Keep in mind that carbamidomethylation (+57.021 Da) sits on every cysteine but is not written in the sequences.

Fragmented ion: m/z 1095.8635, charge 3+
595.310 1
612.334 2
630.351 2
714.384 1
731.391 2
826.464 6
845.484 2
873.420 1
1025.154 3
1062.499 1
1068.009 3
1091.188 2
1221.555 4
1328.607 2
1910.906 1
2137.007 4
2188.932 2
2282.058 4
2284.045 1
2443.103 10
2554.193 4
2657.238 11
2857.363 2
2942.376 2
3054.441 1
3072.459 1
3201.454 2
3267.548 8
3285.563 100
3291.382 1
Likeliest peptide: ITQSSLTICFPEYTGANKYDEAASYIQSK (low)
Peak assignments: 612.334 b6-H2O, 630.351 b6, 731.391 b7, 826.464 b8-H2O, 873.420 y16++, 1068.009 y19++, 1221.555 y21++, 1328.607 y23++, 2282.058 y20, 3054.441 y27-NH3, 3285.563 precursor

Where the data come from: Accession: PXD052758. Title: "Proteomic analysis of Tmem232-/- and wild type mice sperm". Sampled organism(s): Mus musculus. The sample: material: sperm from caudal epididymis; time: 8 weeks old; multiplexed genotypes: Tmem232 knockout and wild type. Proteins were subjected to digestion with trypsin. These spectra were measured on timsTOF Pro. The peak lists were processed by MaxQuant, which moves fragments of known charge to their 1+ m/z.